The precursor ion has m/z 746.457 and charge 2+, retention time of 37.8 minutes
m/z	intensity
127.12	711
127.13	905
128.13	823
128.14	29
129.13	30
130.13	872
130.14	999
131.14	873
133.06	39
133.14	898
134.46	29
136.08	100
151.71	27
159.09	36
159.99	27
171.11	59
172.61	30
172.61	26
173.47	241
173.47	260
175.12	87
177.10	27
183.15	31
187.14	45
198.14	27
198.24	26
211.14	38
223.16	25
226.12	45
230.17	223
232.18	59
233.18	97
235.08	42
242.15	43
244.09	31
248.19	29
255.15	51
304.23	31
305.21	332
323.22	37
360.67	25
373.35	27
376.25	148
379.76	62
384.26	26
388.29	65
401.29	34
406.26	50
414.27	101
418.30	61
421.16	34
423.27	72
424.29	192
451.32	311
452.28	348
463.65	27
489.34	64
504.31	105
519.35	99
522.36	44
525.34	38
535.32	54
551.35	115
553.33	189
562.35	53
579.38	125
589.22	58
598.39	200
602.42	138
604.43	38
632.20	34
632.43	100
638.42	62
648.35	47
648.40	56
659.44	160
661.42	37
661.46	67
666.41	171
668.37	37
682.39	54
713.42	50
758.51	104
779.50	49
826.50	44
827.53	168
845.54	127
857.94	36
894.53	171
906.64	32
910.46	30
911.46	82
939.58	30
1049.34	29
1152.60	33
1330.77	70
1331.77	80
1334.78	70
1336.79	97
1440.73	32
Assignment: [iTRAQ8plex]-FTLLDFK[iTRAQ8plex]
Est. probability: 90%
Mods: an iTRAQ 8-plex tag on the N-terminus and an iTRAQ 8-plex tag on K7 | Chemical formula: C58[13C]14H114N14[15N]2O17 | Theoretical neutral mass: 1490.8958 Da | Backbone bonds with an ion: 6 of 6 | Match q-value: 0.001 | Neutral mass: 1490.899 Da | Order not fixed by the main ion series: none
Interpreted peaks:
305.21,cleaved tag
424.29,a(1)
451.32,y(1)
452.28,b(1)
525.34,a(2)
535.32,b(2)-H2O
553.33,b(2)
598.39,y(2)
638.42,a(3)
648.40,b(3)-H2O
666.41,b(3)
713.42,y(3)
779.50,b(4)
826.50,y(4)
894.53,b(5)
939.58,y(5)

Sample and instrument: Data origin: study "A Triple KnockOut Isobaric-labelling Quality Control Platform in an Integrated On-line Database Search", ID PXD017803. Sample: Saccharomyces cerevisiae. Proteolysis was carried out with trypsin. Fragmentation = HCD.